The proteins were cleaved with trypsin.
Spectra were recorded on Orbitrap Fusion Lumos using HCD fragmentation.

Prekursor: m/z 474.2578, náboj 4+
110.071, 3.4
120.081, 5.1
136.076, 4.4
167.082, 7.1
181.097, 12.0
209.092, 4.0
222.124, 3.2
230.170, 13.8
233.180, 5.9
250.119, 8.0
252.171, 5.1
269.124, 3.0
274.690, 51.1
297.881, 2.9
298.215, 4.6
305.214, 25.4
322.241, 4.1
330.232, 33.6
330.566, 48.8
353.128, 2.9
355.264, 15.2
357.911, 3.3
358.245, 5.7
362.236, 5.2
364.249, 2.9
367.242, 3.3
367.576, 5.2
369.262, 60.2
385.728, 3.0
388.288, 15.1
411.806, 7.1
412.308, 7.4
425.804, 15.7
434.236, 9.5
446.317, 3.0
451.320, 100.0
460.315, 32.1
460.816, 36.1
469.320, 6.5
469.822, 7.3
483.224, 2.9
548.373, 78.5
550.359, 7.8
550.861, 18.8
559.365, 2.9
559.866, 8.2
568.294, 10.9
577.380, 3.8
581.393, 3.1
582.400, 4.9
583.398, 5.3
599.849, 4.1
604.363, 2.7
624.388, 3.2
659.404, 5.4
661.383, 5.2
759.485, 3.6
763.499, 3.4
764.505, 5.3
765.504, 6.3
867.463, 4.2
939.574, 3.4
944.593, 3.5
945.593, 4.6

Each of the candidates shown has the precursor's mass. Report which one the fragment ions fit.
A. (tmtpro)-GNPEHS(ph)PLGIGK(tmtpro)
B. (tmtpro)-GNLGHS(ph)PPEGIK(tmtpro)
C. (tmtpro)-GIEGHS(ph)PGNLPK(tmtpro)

C. Looking at matched b and y ions, we get 2 for A, 2 for B and 7 for C.

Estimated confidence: 99%
Ion assignments: [(110.071, "immonium H"), (269.124, "int(PGN)"), (274.690, "y2^2+"), (305.214, "whole tag"), (362.236, "b1"), (434.236, "b6-H3PO4^2+"), (451.320, "y1"), (483.224, "b6^2+"), (548.373, "y2"), (568.294, "b9-H3PO4^2+"), (604.363, "b3"), (661.383, "b4"), (867.463, "b6-H3PO4")]